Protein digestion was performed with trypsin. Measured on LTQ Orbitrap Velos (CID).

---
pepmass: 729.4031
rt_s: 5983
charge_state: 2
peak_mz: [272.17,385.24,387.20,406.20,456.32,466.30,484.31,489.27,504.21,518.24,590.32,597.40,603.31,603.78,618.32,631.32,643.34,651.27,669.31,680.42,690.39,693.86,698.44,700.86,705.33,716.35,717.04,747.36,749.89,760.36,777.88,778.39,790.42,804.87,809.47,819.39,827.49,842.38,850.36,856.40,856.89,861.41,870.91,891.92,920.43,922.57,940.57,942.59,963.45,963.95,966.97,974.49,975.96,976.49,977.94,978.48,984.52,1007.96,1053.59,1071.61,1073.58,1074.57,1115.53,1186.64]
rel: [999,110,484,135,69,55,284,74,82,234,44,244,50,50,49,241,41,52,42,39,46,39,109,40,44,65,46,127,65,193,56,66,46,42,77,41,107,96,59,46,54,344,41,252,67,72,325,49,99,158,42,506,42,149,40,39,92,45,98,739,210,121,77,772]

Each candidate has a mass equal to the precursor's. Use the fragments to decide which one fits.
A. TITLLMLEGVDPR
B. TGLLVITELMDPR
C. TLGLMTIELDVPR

Which one? B, TGLLVITELMDPR.

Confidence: 0.99
Interpreted peaks: 272.17 -> y2; 385.24 -> b4; 387.20 -> y3; 456.32 -> a5; 466.30 -> b5-H2O; 484.31 -> b5; 518.24 -> y4; 597.40 -> b6; 631.32 -> y5; 698.44 -> b7; 760.36 -> y6; 809.47 -> b8-H2O; 827.49 -> b8; 861.41 -> y7; 940.57 -> b9; 974.49 -> y8; 1053.59 -> b10-H2O; 1071.61 -> b10; 1186.64 -> b11